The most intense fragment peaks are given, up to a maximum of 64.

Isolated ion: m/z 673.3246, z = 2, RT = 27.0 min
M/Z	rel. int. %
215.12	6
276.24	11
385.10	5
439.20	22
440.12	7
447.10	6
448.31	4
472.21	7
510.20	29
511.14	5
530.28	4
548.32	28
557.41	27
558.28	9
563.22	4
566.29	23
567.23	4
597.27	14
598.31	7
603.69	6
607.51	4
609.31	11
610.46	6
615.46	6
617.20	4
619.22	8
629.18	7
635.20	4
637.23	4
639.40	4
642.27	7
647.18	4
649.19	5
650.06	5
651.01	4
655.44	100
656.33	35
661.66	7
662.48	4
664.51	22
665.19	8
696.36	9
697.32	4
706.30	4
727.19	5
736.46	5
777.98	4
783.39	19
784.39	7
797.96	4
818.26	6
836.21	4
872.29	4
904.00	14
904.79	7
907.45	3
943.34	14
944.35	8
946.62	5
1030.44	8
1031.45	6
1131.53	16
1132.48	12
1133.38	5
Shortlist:
- ITTSC[+57.0215]SSVAYTR, probability 99%
Mods: carbamidomethylation on C5
Intensity explained: 45%
Bonds covered: 9 of 11
Measured neutral mass: 1344.635 Da
Ions assigned: b2 215.12, y2 276.24, b4-H2O 385.10, y3 439.20, y3 13C 440.12, y8++ 472.21, y4 510.20, y4 13C 511.14, y10-H2O++ 557.41, b5 563.22, y10++ 566.29, y5 609.31, y5 13C 610.46, precursor-H2O++ 664.51, y6 696.36, y6 13C 697.32, y7 783.39, y7 13C 784.39, b8-H2O 818.26, b9 907.45, y8 943.34, y8 13C 944.35, y9 1030.44, y9 13C 1031.45, y10 1131.53, y10 13C 1132.48

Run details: Digestion protease: trypsin. Peptide fragmentation: CID. Fragment tolerance: 0.5 m/z.